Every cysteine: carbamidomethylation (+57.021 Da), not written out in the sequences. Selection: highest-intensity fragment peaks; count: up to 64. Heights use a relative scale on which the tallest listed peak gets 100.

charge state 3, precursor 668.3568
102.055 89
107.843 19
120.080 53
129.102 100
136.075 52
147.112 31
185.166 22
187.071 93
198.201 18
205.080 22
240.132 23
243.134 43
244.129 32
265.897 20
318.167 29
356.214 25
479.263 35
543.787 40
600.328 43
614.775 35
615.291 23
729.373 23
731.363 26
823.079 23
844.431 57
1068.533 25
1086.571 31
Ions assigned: y2-H2O = 187.071, imm. E = 102.055, b8 = 844.431, b10 = 1086.571, y3 = 318.167, b7 = 731.363, y2 = 205.080
Candidate: QASITTELIEIISGASALEG (90%)
Precursor error: +0.8 ppm
Residues whose order the peaks leave open: Q1-E7, I9-E10, I11-A17, E19-G20

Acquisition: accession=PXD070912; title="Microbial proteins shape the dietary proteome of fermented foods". The sample: material: tempeh; extract: SDS lysate, S-Trap tryptic peptides. Peptides were generated by digestion with trypsin. Spectra were acquired by HCD fragmentation; the instrument was Orbitrap Exploris 480.